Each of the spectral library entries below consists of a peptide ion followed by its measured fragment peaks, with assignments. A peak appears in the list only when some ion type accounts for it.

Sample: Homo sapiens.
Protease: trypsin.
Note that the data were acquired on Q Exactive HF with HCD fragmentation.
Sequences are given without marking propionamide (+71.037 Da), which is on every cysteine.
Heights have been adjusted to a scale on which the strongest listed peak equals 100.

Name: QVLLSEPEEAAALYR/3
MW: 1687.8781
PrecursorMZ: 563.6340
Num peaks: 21
136.075 60 Y immonium
158.092 17 y1-17
175.118 100 y1
200.139 21 a2
228.133 25 b2
321.154 15 y2-17
324.191 15 b3-17
338.182 22 y2
341.217 31 b3
356.144 31 internal-EPE
451.265 50 y3
510.262 13 y9^2
510.762 14 y9^2 isotope
522.302 92 y4
593.338 73 y5
652.367 37 b6-18
664.376 75 y6
670.370 29 b6
793.417 86 y7
904.443 13 y8-18
922.464 28 y8
How sure: very strong

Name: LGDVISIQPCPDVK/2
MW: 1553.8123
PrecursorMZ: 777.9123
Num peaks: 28
129.102 34 y1-18
130.085 7 y1-17
147.111 20 y1
171.111 15 b2
173.127 31 internal-IS-28
185.091 5 internal-PD-28
201.122 28 internal-IS
213.085 7 internal-PD
242.149 6 internal-IQ
246.180 20 y2
272.122 17 internal-GDV
286.138 83 b3
312.155 7 internal-PDV
357.210 60 a4
385.207 39 b4
387.132 7 internal-CPD
458.258 65 y4
484.183 14 internal-PCPD
567.305 5 b6-18
583.251 14 internal-PCPDV
632.305 14 y5
729.355 100 y6
839.404 16 y7-18
840.389 36 y7-17
857.414 6 y7
970.500 17 y8
1057.531 66 y9
1170.620 31 y10
How sure: very strong